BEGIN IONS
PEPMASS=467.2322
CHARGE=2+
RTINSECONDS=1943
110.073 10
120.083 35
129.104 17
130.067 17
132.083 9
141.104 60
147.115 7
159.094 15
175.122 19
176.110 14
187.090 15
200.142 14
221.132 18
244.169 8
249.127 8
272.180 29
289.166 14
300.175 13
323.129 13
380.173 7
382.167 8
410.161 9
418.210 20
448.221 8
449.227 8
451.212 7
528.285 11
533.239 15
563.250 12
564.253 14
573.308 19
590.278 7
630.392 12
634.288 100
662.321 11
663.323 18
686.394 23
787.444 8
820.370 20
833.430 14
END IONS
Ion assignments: 175.122 = y_1 +R; 289.166 = y_2 +N; 418.210 = y_3 +E; 533.239 = y_4 +D; 634.288 = y_5 +T; 820.370 = y_6 +W; 300.175 = b_2 +LW; 272.180 = a_2; 159.094 = immonium W
Rank 1: LWTDENR
Posterior probability: 60%
Lower-ranked matches: IWTDENR - 35%
The sequence fits with Ile and with Leu.
Observed mass: 932.450 Da

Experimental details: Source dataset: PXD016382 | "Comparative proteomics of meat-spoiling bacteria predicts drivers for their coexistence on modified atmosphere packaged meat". Sample conditions: material: bacterial cells; medium: meat simulation medium; time: exponential growth phase. The sample was digested using trypsin. Acquisition: HCD on Q Exactive HF-X.